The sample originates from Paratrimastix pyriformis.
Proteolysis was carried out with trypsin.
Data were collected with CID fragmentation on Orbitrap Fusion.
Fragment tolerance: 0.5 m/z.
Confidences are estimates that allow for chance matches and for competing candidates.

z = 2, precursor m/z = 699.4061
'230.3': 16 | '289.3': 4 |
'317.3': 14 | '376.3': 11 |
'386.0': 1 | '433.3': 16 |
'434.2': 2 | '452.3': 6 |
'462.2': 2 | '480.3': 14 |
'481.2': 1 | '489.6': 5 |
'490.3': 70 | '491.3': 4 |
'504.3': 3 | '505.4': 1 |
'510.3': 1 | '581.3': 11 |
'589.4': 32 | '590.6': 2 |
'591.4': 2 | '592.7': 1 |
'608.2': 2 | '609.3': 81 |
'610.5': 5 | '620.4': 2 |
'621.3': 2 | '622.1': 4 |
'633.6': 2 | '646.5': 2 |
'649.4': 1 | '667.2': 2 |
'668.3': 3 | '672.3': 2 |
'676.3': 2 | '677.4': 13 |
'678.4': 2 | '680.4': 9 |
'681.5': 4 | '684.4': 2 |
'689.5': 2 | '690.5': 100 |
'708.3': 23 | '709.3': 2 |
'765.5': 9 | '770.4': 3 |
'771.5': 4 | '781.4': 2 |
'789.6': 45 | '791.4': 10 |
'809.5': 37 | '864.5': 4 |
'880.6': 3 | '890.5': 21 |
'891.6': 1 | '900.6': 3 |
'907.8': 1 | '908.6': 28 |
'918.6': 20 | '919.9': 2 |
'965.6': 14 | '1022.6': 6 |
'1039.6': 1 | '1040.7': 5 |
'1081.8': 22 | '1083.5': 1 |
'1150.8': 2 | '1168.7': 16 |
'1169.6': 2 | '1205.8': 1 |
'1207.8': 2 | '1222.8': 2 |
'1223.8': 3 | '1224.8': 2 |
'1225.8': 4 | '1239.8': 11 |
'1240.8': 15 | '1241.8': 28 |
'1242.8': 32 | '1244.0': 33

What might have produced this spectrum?
* [TMT6plex]-SYEVTVGGK[TMT6plex] (99%)

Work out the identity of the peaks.
ion	m/z
a1	289.3
b1	317.3
y1	376.3
y2	433.3
y2 iso1	434.2
a2	452.3
b2-H2O	462.2
b2	480.3
b2 iso1	481.2
y3	490.3
y3 iso1	491.3
a3	581.3
y4	589.4
b3	609.3
a4	680.4
b4	708.3
b4 iso1	709.3
y6-H2O	771.5
y6	789.6
b5-H2O	791.4
b5	809.5
a6	880.6
b6-H2O	890.5
b6-H2O iso1	891.6
y7-H2O	900.6
b6	908.6
y7	918.6
b7	965.6
b8	1022.6
y8	1081.8

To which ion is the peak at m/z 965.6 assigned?
m/z 965.6 represents b7, namely the first 7 residues (SYEVTVG), charge 1+.

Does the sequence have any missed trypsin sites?
Count: 0.

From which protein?
Methionine aminopeptidase 2 (PAPYR_4890, A0ABQ8UIP8), residues 306 to 314.

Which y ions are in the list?
y1, y2, y3, y4, y6, y7 and y8.